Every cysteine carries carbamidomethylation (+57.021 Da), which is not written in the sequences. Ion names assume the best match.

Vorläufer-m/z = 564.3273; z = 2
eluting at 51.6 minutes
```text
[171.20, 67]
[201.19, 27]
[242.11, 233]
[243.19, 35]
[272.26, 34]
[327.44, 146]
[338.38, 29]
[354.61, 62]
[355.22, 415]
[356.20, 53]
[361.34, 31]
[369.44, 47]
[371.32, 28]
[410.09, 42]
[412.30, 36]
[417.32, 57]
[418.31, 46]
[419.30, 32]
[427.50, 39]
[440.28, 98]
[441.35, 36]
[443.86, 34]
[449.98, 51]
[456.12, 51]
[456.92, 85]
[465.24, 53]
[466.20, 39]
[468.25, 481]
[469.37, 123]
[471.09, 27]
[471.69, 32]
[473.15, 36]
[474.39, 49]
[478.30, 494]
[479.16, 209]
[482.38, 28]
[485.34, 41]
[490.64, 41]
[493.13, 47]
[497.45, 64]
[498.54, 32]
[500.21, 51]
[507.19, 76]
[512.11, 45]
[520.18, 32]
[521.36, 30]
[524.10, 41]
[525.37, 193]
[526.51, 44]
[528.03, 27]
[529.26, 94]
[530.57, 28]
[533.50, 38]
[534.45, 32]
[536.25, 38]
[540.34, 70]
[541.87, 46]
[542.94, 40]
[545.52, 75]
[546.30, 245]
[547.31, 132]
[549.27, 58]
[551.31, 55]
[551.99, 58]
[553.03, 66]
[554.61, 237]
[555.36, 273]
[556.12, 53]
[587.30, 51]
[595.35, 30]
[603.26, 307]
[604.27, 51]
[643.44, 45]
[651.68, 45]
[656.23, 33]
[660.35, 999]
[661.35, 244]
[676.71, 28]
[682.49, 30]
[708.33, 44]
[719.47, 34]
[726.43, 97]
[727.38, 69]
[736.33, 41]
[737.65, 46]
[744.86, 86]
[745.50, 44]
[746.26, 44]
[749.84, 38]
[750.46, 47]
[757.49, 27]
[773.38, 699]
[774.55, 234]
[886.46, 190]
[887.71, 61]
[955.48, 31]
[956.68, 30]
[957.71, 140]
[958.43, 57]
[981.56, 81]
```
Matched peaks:
y4: 417.32
y5 +E: 546.30
y6 +G: 603.26
y7 +G: 660.35
y8 +I: 773.38
y9 +I: 886.46
y10 +A: 957.71
b2 +AV: 171.20
b3 +A: 242.11
b4 +I: 355.22
b5 +I: 468.25
b6 +G: 525.37
b11: 981.56
a5: 440.28
y5-NH3 or y11 2+: 529.26
prec-H2O 2+: 555.36
b4 iso1: 356.20
b5 iso1: 469.37
b6 iso1: 526.51
y6 iso1: 604.27
y7 iso1: 661.35
y8 iso1: 774.55
Ranking: {"AVAIIGGENGVK": "confident, 99%"}
Formula: C49H86N14O16; Error: +4.8 ppm; Explained intensity: 54%; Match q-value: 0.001; Protein match: Lipoprotein (MXAN_7039, Q1CWS1); Location: 175-186; Taxon: Myxococcus xanthus; Termini: one end was not made by the enzyme

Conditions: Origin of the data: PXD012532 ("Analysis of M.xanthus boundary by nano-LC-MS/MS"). The sample analysed here came from Myxococcus xanthus DK 1622. Colony cells at interaction zone scraped from CTT agar, sonicated in PBS, reduced/alkylated, filter desalted, trypsin in-solution digest, ZipTip C18; nano-LC C18 (Reprosil) 120 min gradient, LTQ Orbitrap Velos Pro, DDA top10 CID. Sample conditions: strain: DK1622; material: colony cells from interaction zone; medium: CTT agar (1.5%); pairing: wild type with wild type (non-boundary); genotype: wild type. The proteins were cleaved with trypsin. Which instrument and fragmentation? LTQ Orbitrap Velos and CID. Fragment m/z values are accurate only to about 0.5.